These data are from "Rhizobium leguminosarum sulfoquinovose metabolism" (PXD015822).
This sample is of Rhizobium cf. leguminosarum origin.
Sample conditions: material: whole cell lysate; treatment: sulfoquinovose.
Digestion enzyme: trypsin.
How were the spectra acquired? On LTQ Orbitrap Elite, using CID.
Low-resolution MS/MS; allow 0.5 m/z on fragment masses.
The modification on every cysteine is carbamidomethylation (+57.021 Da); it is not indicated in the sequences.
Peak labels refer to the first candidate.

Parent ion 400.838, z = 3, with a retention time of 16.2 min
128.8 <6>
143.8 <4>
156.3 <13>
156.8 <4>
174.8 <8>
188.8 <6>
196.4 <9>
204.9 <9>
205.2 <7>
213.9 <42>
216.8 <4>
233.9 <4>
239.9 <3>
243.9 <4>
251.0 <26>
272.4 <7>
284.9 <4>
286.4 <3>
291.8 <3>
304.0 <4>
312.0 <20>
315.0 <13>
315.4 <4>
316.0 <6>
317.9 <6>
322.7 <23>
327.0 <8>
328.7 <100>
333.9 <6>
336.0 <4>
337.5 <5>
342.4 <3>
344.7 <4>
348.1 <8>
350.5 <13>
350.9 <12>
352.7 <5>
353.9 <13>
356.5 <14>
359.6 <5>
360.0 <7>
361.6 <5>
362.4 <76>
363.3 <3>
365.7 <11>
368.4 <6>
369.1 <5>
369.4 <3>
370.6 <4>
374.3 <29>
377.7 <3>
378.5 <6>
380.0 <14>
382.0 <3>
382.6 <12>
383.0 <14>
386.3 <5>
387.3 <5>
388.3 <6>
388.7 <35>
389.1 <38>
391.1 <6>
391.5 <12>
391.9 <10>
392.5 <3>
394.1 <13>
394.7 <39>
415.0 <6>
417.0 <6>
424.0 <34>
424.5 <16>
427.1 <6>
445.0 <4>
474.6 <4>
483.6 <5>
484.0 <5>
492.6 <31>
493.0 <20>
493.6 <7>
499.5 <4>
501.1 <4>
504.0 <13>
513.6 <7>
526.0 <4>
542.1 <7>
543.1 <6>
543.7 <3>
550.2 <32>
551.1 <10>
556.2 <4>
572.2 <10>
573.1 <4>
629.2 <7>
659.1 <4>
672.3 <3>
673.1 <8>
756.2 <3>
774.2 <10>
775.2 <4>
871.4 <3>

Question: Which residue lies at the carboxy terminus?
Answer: Arginine, symbol R.

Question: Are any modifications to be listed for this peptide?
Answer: The answer is no.

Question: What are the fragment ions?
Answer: y(2) 312.0; y(5)^2 315.0; y(6)^2 350.5; y(7)^2 424.0; y(8)^2 492.6; b(4) 501.1; b(5) 572.2; b(5) M+1 573.1; y(5) 629.2; b(7) 774.2; b(7) M+1 775.2

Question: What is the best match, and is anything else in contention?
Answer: DTHFASDDHR
Posterior probability: 99%